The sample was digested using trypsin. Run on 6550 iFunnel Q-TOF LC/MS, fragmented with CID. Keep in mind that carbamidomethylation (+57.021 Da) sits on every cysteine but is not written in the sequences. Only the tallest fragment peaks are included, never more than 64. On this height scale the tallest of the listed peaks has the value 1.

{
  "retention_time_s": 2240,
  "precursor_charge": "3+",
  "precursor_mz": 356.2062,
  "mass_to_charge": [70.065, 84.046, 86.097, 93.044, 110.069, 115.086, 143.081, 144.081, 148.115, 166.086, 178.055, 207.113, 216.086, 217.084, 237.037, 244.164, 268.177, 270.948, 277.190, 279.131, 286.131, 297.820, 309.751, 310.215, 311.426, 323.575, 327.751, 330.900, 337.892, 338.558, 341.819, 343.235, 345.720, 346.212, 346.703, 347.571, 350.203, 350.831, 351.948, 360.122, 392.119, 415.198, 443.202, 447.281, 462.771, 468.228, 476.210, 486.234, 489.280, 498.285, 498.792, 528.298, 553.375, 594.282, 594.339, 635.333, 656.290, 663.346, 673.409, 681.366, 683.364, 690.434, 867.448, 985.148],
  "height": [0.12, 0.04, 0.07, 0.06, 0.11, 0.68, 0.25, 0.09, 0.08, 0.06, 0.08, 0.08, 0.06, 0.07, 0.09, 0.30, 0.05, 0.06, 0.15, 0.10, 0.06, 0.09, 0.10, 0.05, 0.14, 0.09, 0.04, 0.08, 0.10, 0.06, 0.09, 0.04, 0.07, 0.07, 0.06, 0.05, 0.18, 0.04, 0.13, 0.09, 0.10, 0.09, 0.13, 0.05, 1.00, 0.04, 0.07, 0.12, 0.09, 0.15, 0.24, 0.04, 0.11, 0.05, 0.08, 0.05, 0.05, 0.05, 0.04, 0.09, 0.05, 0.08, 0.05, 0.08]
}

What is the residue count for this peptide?
10 residues.

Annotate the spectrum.
y2+ = 244.164, y3+ = 343.235, y5+ = 553.375, y5++ = 277.190, y6+ = 690.434, y6++ = 345.720, y8++ = 462.771, y9++ = 498.285, b2+ = 143.081, y6-NH3+ = 673.409, y9-H2O++ = 489.280, a2+ = 115.086, prec-H2O+++ = 350.203, internal-PLV = 310.215, internal-ASFH = 443.202, imm P = 70.065, imm L/I = 86.097

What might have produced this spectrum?
AASFHPLVPK
Estimated confidence: confident